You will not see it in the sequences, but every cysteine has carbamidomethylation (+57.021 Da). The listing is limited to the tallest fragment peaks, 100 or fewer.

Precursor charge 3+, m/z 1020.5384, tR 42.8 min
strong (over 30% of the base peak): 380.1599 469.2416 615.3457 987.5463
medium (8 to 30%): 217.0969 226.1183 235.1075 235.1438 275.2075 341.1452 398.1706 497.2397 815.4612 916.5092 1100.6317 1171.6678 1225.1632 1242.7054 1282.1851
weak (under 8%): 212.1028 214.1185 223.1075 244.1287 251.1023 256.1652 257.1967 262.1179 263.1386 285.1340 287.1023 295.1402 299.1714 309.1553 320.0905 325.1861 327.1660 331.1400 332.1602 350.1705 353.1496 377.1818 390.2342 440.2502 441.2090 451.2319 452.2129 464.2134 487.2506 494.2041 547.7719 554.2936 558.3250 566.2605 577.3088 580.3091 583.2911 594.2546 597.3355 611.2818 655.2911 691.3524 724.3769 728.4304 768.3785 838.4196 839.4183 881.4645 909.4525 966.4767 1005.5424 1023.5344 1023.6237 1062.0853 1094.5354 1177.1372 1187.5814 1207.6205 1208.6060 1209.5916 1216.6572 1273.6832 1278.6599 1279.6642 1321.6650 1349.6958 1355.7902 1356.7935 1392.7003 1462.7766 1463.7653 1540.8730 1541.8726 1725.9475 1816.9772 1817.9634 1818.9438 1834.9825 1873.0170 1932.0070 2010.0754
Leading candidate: FSYVNPTQIHFGQGQIAAIATSIPQDKK [0.99]
Calculated mass: 3058.5876 Da
Backbone bonds with an ion: 20 of 27
Organism: Aliivibrio salmonicida
Fragment annotation: int NP at 212.1028; int VN at 214.1185; b2-H2O at 217.0969; int SY-CO at 223.1075; int PQ at 226.1183; b2 at 235.1075; int YV-CO at 235.1438; int DK at 244.1287; int SY at 251.1023; int IAA at 256.1652; y2-H2O at 257.1967; int YV at 263.1386; y2 at 275.2075; int HF at 285.1340; y5-H2O++ at 299.1714; int PTQ-H2O at 309.1553; int PTQ at 327.1660; int SYV-H2O at 332.1602; int PQD at 341.1452; int SYV at 350.1705; int YVN at 377.1818; b3-H2O at 380.1599; y3 at 390.2342; b3 at 398.1706; int PTQI at 440.2502; int NPTQ at 441.2090; int SYVN at 464.2134; a4 at 469.2416; b4 at 497.2397; int PTQIH at 577.3088; a5 at 583.2911; b5-NH3 at 594.2546; y5-H2O at 597.3355; b5 at 611.2818; y5 at 615.3457; int PTQIHF at 724.3769; y6 at 728.4304; y7 at 815.4612; b16++ at 909.4525; y8 at 916.5092; y9 at 987.5463; y19++ at 1005.5424; y20++ at 1062.0853; y10 at 1100.6317; y11 at 1171.6678; b10 at 1187.5814; y23-NH3++ at 1216.6572; y23++ at 1225.1632; y12 at 1242.7054; y24++ at 1282.1851; y13 at 1355.7902; y13 iso1 at 1356.7935; y15 at 1540.8730; y15 iso1 at 1541.8726; y17 at 1725.9475; y18 at 1873.0170; y19 at 2010.0754

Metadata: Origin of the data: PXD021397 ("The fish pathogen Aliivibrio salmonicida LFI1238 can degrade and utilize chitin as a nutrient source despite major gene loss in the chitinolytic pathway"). Organism: Aliivibrio salmonicida LFI1238. Sample conditions: strain: LFI1238; medium: minimal medium with 1% beta-chitin as sole carbon source; time: mid-exponential phase. Protease used: trypsin. The instrument was Q Exactive, and the fragmentation method was HCD.